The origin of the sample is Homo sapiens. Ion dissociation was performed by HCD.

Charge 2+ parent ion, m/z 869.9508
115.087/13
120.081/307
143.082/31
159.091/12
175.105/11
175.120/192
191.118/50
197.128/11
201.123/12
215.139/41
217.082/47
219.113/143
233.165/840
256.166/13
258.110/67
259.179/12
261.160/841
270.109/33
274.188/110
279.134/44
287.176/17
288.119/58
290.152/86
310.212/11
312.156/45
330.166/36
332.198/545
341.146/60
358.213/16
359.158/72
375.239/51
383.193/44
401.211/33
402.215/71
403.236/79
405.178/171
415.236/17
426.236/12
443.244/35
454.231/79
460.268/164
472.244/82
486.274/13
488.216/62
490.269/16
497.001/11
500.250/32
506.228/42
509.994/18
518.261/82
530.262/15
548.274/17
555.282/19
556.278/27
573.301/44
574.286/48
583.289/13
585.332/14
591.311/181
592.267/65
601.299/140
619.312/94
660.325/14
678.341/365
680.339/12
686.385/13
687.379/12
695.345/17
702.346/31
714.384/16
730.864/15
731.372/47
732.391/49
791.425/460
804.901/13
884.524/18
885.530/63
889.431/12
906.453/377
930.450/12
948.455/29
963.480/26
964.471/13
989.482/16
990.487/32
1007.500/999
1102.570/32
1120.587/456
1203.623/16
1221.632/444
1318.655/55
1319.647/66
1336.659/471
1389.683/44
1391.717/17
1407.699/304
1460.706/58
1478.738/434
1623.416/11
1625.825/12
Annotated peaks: 175.120 -> y1 | 274.188 -> y2 | 460.268 -> y3 | 591.311 -> y4 | 678.341 -> y5 | 791.425 -> y6 | 906.453 -> y7 | 1007.500 -> y8 | 1120.587 -> y9 | 1221.632 -> y10 | 1336.659 -> y11 | 1407.699 -> y12 | 1478.738 -> y13 | 261.160 -> b2 | 332.198 -> b3 | 403.236 -> b4 | 518.261 -> b5 | 619.312 -> b6 | 732.391 -> b7 | 443.244 -> y3-NH3 | 573.301 -> y4-H2O | 574.286 -> y4-NH3 | 660.325 -> y5-H2O | 889.431 -> y7-NH3 | 989.482 -> y8-H2O | 1102.570 -> y9-H2O | 1203.623 -> y10-H2O | 1318.655 -> y11-H2O | 1389.683 -> y12-H2O | 695.345 -> y12-H2O^2 | 730.864 -> y13-H2O^2 | 500.250 -> b5-H2O | 601.299 -> b6-H2O | 714.384 -> b7-H2O | 233.165 -> a2 | 375.239 -> a4 | 490.269 -> a5 | 115.087 -> int. AA-CO | 143.082 -> int. AA | 191.118 -> int. FA-CO | 197.128 -> int. TL-H2O | 201.123 -> int. LS | 215.139 -> int. TL | 217.082 -> int. DT | 219.113 -> int. FA | 258.110 -> int. AAD | 270.109 -> int. ADT-H2O | 288.119 -> int. ADT | 290.152 -> int. FAA | 312.156 -> int. DTL-H2O | 330.166 -> int. DTL | 359.158 -> int. AADT | 405.178 -> int. FAAD | 120.081 -> imm. F | 159.091 -> imm. W | 1319.647 -> y11-H2O 13C
Peptide matches:
1. IFAADTLTDLSMWVR - 0.99
Modified residues: none | Theoretical neutral mass: 1737.8760 Da | Precursor error: +6.4 ppm | Cleavages seen: 13 of 14 | Neutral mass: 1737.887 Da | Order not fixed by the main ion series: I1-F2